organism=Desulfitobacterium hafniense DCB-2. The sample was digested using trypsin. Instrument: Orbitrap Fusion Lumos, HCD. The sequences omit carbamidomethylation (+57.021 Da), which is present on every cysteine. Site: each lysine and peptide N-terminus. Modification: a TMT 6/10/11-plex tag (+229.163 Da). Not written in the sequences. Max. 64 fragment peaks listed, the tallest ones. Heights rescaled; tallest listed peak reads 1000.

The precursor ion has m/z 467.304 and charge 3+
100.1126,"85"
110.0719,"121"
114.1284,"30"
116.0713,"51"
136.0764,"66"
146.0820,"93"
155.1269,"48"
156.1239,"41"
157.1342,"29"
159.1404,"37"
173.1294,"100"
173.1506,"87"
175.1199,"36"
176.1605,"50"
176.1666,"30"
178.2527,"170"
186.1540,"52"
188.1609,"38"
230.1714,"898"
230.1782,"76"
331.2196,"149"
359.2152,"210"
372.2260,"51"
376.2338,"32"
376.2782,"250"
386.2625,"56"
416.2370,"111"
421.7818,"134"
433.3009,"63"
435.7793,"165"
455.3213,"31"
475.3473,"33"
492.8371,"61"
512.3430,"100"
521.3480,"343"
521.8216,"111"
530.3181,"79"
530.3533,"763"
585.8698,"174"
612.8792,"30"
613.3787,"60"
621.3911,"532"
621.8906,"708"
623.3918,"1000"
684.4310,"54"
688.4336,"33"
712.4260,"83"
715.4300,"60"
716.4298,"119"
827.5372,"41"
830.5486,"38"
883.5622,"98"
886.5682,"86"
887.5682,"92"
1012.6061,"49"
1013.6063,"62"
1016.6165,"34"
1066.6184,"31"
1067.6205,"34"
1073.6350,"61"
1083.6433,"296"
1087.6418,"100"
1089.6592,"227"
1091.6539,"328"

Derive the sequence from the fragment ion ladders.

The precursor m/z of 467.304 at charge 3+ translates to a neutral mass of 1398.890 Da.

y ions: C-terminus first, starting mass water plus a proton (19.018):
y1 376.2782: +357.2604 = K(+229.16)
y2 433.3009: +57.0227 = G
y3 530.3533: +97.0524 = P
What remains between the final y ion and the whole peptide (MH+)? 869.54 = unidentified residues

From the N-terminus, the b series, with one proton (1.007) as its origin:
b1 359.2152: +358.2079 = E with the terminal +229.16
b2 416.2370: +57.0218 = G

b 416.2370 plus y 530.3533 differs from the neutral mass plus two protons by 454.31 = a gap consistent with K(+229.16) + P

Together the steps give EG<gap 454.31>PGK, with each open stretch written as its mass.

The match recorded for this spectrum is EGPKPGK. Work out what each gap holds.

- PK(+229.16): calculated 454.311, observed 454.31
Peptide mass: 1398.880 Da (calculated).

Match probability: 0.95
Peak labels: 230.1714 is cleaved tag | 331.2196 is a1 | 359.2152 is b1 | 376.2782 is y1 | 416.2370 is b2 | 433.3009 is y2 | 435.7793 is b4++ | 492.8371 is y5++ | 512.3430 is y3-H2O | 521.3480 is y6++ | 530.3533 is y3